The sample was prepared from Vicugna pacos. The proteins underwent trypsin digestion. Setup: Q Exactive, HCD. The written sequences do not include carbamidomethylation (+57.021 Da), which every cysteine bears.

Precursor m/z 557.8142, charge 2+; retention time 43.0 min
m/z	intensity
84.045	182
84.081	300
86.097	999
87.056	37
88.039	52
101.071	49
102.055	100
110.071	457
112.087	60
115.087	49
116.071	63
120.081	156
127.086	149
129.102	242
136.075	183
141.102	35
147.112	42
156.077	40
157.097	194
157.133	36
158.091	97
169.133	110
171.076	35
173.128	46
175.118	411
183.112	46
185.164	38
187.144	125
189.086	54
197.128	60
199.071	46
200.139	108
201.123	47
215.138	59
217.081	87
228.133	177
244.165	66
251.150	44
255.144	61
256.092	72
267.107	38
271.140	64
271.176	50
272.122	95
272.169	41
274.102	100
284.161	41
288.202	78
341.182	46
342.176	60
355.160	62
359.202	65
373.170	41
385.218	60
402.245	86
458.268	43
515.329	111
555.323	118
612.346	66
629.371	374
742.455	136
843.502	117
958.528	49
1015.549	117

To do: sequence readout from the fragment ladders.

With a charge of 2+, the precursor at m/z 557.8142 amounts to 1113.614 Da as a neutral molecule.

For the y series, read from the C-terminus and start from water plus a proton (19.018):
y1 175.118: +156.100 = R
y2 288.202: +113.084 = L/I
y3 402.245: +114.043 = N
y4 515.329: +113.084 = L/I
y5 629.371: +114.042 = N
y6 742.455: +113.084 = L/I
y7 843.502: +101.047 = T
y8 958.528: +115.026 = D
y9 1015.549: +57.021 = G
Delta mass, final y ion to intact peptide (MH+): 99.07 = V

From a start of one proton (1.007), the b ions read from the N-terminal end:
b(n) 157.097: +156.090 = perhaps R, or G + V (order unknown)
b(n) 272.122: +115.025 = D
b(n) 373.170: +101.048 = T

Calculated mass 1113.614 Da; matched peptide VGDTINLNLR. The ladders do not distinguish L from I.

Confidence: firm, 99%
Ion assignments: 86.097 is imm(L/I), 87.056 is imm(N), 88.039 is imm(D), 112.087 is imm(R-NH3), 129.102 is a2, 157.097 is b2, 158.091 is y1-NH3, 175.118 is y1, 187.144 is int. TI-CO, 189.086 is int. DT-CO, 197.128 is int. TI-H2O, 199.071 is int. DT-H2O, 200.139 is int. IN-CO, 215.138 is int. TI, 217.081 is int. DT, 228.133 is int. IN, 256.092 is int. GDT-H2O, 271.176 is y2-NH3, 272.122 is b3, 274.102 is int. GDT, 288.202 is y2, 342.176 is int. NLN, 355.160 is b4-H2O, 373.170 is b4, 385.218 is y3-NH3, 402.245 is y3, 515.329 is y4, 612.346 is y5-NH3, 629.371 is y5, 742.455 is y6, 843.502 is y7, 958.528 is y8, 1015.549 is y9